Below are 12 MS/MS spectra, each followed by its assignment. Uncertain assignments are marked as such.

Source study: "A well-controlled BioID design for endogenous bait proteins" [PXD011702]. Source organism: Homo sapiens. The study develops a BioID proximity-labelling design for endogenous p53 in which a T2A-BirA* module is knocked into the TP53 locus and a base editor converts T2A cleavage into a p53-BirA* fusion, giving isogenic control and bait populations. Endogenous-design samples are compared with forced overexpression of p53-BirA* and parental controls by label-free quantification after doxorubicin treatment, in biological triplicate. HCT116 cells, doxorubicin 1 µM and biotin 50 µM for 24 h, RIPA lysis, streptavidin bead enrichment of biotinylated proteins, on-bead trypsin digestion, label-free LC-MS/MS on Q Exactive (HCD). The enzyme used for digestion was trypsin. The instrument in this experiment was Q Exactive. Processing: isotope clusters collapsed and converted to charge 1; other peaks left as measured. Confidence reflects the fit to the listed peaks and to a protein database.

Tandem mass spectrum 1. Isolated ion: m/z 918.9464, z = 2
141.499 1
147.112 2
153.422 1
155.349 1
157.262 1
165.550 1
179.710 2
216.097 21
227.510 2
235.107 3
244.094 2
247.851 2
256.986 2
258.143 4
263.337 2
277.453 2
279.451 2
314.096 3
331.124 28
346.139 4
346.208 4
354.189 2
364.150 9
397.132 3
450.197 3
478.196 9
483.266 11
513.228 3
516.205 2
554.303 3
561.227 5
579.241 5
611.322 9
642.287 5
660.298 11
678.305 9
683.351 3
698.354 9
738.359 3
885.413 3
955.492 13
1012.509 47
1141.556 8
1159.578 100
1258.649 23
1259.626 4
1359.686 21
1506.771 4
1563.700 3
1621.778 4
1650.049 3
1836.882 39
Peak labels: {"147.112": "y1 +K", "346.208": "y3 +AQ", "483.266": "y4 +H", "554.303": "y5 +A", "611.322": "y6 +G", "698.354": "y7 +S", "955.492": "y10 +GSL", "1012.509": "y11 +G", "1159.578": "y12 +F", "1258.649": "y13 +V", "1359.686": "y14 +T", "1506.771": "y15 +F", "1621.778": "y16 +D", "216.097": "b2 +SQ", "331.124": "b3 +D", "478.196": "b4 +F", "579.241": "b5 +T", "678.305": "b6 +V", "258.143": "y2-17", "1141.556": "y12-18", "314.096": "b3-17", "561.227": "b5-18", "660.298": "b6-18", "450.197": "a4", "1836.882": "precursor", "244.094": "int QD", "346.139": "int DFT-18", "364.150": "int DFT"}
Peptide matches:
* SQDFTVFGGSLSGAHAQK | 99%
Elemental formula: C80H121N23O27; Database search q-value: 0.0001; Source protein: Propionyl-CoA carboxylase beta chain, mitochondrial (PCCB, P05166); Peptide ends: one end was not made by the enzyme; Stretches of unproven order: S1-Q2, G9-L11, A16-Q17

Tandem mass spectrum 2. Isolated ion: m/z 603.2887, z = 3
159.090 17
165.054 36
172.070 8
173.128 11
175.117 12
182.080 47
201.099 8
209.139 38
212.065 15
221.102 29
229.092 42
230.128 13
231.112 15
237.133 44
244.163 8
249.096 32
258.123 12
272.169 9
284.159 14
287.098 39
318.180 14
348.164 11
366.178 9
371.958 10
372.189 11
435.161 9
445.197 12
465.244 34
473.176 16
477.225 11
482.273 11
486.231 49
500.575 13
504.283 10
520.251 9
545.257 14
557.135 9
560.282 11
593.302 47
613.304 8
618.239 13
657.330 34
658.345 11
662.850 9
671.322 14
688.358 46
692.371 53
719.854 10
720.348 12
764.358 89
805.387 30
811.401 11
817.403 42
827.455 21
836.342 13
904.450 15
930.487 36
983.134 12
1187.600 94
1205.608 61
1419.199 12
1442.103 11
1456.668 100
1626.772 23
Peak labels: {"182.080": "y1 +Y", "237.133": "b2 +HV", "366.178": "b3 +E", "465.244": "b4 +V", "593.302": "b5 +Q", "692.371": "b6 +V", "1456.668": "b13", "764.358": "b14(2+) +A", "1626.772": "b15 +V", "348.164": "b3-18", "209.139": "a2"}
Peptide matches:
* HVEVQVFGDHHGNAVY | 99%
Elemental formula: C81H114N24O24; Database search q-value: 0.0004; Source protein: Methylcrotonoyl-CoA carboxylase subunit alpha, mitochondrial (MCCC1, Q96RQ3); Peptide ends: one end was not made by the enzyme; Stretches of unproven order: H1-V2, F7-N13

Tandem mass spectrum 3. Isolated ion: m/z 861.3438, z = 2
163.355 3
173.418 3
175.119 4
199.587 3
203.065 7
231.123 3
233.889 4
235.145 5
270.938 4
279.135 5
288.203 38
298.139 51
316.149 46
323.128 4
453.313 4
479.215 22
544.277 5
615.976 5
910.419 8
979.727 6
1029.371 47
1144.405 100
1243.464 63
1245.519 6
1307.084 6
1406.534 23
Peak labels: {"175.119": "y1 +R", "288.203": "y2 +I", "1029.371": "y8", "1144.405": "y9 +D", "1243.464": "y10 +V", "1406.534": "y11 +Y", "203.065": "b2 +DS", "316.149": "b3 +L", "479.215": "b4 +Y", "298.139": "b3-18"}
Peptide matches:
* DSLYVDGDC(cys)TMDIR | 80%
* something else | 20%

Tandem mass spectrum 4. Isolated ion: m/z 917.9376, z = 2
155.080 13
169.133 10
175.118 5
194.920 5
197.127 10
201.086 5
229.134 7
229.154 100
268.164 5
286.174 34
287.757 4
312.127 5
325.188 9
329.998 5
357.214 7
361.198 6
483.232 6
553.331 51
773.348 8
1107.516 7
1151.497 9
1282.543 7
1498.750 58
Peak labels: {"229.154": "y2 +PL", "286.174": "y3 +G", "357.214": "y4 +A", "553.331": "y6 +PV", "1151.497": "b10", "1282.543": "b11 +M", "268.164": "y3-18", "155.080": "int GP", "169.133": "int PV-28", "197.127": "int PV", "201.086": "int AE", "325.188": "int PVAG"}
Peptide matches:
* IYAEDPSNNFMPVAGPL | 90%
Elemental formula: C83H123N19O26S; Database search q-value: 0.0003; Source protein: Methylcrotonoyl-CoA carboxylase subunit alpha, mitochondrial (MCCC1, Q96RQ3); Peptide ends: one end was not made by the enzyme; Stretches of unproven order: I1-F10, P12-V13, P16-L17

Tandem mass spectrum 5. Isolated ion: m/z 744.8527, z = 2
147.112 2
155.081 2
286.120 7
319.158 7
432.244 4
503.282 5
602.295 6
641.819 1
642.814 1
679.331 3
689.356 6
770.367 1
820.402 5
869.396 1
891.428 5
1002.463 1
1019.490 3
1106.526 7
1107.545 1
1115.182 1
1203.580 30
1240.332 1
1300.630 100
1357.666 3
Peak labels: {"147.112": "y1 +K", "319.158": "y3 +GD", "432.244": "y4 +L", "503.282": "y5 +A", "689.356": "y6 +W", "820.402": "y7 +M", "891.428": "y8 +A", "1019.490": "y9 +Q", "1106.526": "y10 +S", "1203.580": "y11 +P", "602.295": "y11(2+)", "1300.630": "y12 +P", "1357.666": "y13 +G", "679.331": "y13(2+)", "286.120": "b3 +MGP", "1002.463": "y9-17", "641.819": "y12-18(2+)", "155.081": "int GP"}
Peptide matches:
* MGPPSQAMWALGDK | 99%
Elemental formula: C65H101N17O19S2; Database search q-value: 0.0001; Source protein: Acetyl-CoA carboxylase 1 (ACACA, Q13085); Peptide ends: one end was not made by the enzyme; Stretches of unproven order: G12-D13

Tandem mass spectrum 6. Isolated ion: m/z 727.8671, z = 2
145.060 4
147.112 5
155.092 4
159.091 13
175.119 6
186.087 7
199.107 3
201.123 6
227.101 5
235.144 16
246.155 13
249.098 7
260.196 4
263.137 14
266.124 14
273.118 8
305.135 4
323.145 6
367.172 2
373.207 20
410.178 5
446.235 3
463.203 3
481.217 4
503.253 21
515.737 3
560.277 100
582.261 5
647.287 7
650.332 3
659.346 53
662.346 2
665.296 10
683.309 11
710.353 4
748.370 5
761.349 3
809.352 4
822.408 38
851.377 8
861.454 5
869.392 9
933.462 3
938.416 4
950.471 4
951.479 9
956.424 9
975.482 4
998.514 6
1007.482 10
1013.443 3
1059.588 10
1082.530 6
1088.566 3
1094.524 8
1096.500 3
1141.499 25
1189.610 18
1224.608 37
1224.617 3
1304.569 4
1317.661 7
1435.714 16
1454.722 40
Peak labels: {"147.112": "y1 +K", "373.207": "y3 +PE", "761.349": "y6 +QEM", "975.482": "y8 +TI", "1088.566": "y9 +I", "1189.610": "y10 +T", "1317.661": "y11 +Q", "659.346": "y11(2+)", "266.124": "b2 +HQ", "367.172": "b3 +T", "951.479": "b8", "1082.530": "b9 +M", "650.332": "y11-18(2+)", "249.098": "b2-17", "933.462": "b8-18", "1454.722": "precursor"}
Peptide matches:
* HQTITIQEMPEK | 99%
Elemental formula: C62H103N17O21S; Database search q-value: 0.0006; Source protein: DNA replication licensing factor MCM3 (MCM3, P25205); Peptide ends: one end was not made by the enzyme; Stretches of unproven order: T5-I6, Q7-E8, P10-E11

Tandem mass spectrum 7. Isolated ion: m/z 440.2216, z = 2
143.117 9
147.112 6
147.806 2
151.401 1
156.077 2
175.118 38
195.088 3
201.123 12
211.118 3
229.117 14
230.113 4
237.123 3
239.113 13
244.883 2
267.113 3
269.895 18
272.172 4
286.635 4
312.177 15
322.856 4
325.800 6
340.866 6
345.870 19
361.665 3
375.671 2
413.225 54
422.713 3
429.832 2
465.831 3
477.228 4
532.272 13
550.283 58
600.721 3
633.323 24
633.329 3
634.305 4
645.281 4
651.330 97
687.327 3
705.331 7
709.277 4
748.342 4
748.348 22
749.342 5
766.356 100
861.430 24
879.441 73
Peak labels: {"175.118": "y1 +R", "312.177": "y2 +H", "413.225": "y3 +T", "550.283": "y4 +H", "651.330": "y5 +T", "766.356": "y6 +D", "229.117": "b2 +ID", "705.331": "b6", "532.272": "y4-18", "633.323": "y5-18", "634.305": "y5-17", "748.348": "y6-18", "201.123": "a2", "879.441": "precursor", "211.118": "int TH-28", "239.113": "int TH"}
Peptide matches:
* IDTHTHR | 90%
Elemental formula: C36H58N14O12; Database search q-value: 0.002; Source protein: ATP-dependent RNA helicase DDX42 (DDX42, Q86XP3); Peptide ends: one end was not made by the enzyme; Stretches of unproven order: none

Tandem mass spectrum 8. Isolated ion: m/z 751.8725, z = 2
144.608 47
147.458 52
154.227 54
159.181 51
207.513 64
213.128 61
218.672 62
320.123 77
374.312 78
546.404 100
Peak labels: {"320.123": "y2 +WD"}
Peptide matches:
* AFPRVTPTANQWD | 45%
* something else | 55%

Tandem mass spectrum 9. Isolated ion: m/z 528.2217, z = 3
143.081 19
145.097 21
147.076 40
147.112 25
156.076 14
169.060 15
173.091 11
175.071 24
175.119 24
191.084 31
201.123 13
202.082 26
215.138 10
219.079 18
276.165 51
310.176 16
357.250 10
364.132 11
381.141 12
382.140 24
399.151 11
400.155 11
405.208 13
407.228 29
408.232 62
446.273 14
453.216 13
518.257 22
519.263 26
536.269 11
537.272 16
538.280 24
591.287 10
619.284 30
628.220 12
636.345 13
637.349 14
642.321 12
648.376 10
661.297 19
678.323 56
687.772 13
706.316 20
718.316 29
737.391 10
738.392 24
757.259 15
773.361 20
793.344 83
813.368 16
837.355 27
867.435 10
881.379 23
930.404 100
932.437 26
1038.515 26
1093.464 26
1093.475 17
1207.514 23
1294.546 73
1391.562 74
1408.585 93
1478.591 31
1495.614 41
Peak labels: {"175.119": "y1 +R", "276.165": "y2 +T", "405.208": "y3 +E", "591.287": "y4 +W", "678.323": "y5 +S", "793.344": "y6 +D", "930.404": "y7 +H", "1093.464": "y8 +Y", "1207.514": "y9 +N", "1294.546": "y10 +S", "1408.585": "y11 +N", "1495.614": "y12 +S", "175.071": "b2 +SS", "661.297": "y5-17", "1391.562": "y11-17", "1478.591": "y12-17", "147.076": "a2", "202.082": "int SN"}
Peptide matches:
* SSNSNYHDSWETR | 99%
Elemental formula: C65H91N21O26; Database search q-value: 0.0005; Source protein: Zinc finger CCCH domain-containing protein 13 (ZC3H13, Q5T200); Peptide ends: one end was not made by the enzyme; Stretches of unproven order: none

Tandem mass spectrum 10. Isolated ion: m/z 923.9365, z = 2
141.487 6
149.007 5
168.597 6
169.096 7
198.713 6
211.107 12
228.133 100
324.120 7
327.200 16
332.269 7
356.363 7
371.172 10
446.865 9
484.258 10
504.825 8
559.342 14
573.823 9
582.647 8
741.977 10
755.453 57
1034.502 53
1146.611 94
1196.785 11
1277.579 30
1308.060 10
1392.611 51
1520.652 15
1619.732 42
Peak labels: {"559.342": "y5", "755.453": "y7 +PV", "1034.502": "y9 +GC(cys)", "1277.579": "y11 +NE", "1392.611": "y12 +D", "1520.652": "y13 +Q", "1619.732": "y14 +V", "228.133": "b2 +VQ", "327.200": "b3 +V", "211.107": "b2-17"}
Peptide matches:
* VQVQDNEGC(cys)PVEALVK | 40%
* something else | 60%

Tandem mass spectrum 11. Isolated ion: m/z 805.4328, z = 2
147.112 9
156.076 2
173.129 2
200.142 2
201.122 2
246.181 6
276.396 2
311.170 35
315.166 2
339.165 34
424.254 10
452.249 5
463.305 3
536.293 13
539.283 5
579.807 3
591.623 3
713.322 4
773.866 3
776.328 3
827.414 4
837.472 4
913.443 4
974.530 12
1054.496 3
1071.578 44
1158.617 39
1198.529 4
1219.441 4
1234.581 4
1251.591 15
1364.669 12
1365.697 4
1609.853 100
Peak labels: {"246.181": "y2 +KV", "974.530": "y9", "1071.578": "y10 +P", "536.293": "y10(2+)", "311.170": "b4", "539.283": "b6 +DL", "1364.669": "b14", "1609.853": "precursor", "315.166": "int NLS"}
Peptide matches:
* GPGVDLPSVNLSMPKV | 50%
* something else | 50%

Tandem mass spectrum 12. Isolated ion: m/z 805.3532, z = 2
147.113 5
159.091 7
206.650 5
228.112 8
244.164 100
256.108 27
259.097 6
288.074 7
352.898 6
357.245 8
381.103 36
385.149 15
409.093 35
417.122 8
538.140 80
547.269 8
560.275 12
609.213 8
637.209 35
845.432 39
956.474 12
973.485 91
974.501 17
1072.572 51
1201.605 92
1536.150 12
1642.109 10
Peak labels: {"147.113": "y1 +K", "244.164": "y2 +P", "357.245": "y3 +I", "845.432": "y8", "973.485": "y9 +Q", "1072.572": "y10 +V", "1201.605": "y11 +E", "409.093": "b2 +C(cys)W", "538.140": "b3 +E", "637.209": "b4 +V", "956.474": "y9-17", "381.103": "a2", "609.213": "a4", "159.091": "imm W"}
Peptide matches:
* C(cys)WEVQDSGQTIPK | 90%
Elemental formula: C67H104N18O24S2; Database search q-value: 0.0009; Source protein: mRNA export factor RAE1 (RAE1, P78406); Stretches of unproven order: C1-W2, D6-T10